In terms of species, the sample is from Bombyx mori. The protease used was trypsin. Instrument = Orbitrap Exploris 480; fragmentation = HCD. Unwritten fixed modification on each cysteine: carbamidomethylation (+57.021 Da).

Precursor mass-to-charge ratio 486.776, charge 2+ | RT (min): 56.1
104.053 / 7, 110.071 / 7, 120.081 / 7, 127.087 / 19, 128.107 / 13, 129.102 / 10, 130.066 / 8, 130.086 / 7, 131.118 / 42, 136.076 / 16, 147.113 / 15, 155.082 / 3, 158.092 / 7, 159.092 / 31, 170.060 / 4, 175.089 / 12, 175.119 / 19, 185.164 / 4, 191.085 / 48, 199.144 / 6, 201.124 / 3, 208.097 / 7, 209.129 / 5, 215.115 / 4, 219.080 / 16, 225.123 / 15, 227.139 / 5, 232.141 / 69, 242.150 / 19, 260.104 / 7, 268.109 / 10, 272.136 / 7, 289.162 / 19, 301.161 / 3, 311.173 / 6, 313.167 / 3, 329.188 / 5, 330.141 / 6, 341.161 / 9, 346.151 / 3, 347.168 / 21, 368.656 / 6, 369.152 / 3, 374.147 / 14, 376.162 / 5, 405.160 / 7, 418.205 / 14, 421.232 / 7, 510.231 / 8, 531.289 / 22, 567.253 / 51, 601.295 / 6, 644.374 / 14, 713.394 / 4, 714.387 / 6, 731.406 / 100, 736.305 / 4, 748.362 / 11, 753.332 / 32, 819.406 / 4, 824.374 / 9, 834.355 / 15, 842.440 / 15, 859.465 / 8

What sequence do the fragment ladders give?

The precursor appears at m/z 486.776 with charge 2+; its neutral mass is 971.537 Da.

Reading from the C-terminal end, the y series starts at water plus a proton (19.018):
y1 175.119: +156.101 = R
y2 289.162: +114.043 = N
y3 418.205: +129.043 = E
y4 531.289: +113.084 = L/I
y5 644.374: +113.085 = L/I
y6 731.406: +87.032 = S
y7 859.465: +128.059 = Q
Gap between the last y ion and the whole peptide (MH+): 113.08 = L/I

With a calculated mass of 971.540 Da, LQSLLENR is the matched peptide. The masses do not tell L from I, so that choice is not read from the ladders.

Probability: 99%
Ion assignments: 158.092: y1-NH3, 175.119: y1, 225.123: b2-NH3, 242.150: b2, 272.136: y2-NH3, 289.162: y2, 311.173: b3-H2O, 418.205: y3, 421.232: y7-H2O++, 531.289: y4, 644.374: y5, 713.394: y6-H2O, 714.387: y6-NH3, 731.406: y6, 842.440: y7-NH3, 859.465: y7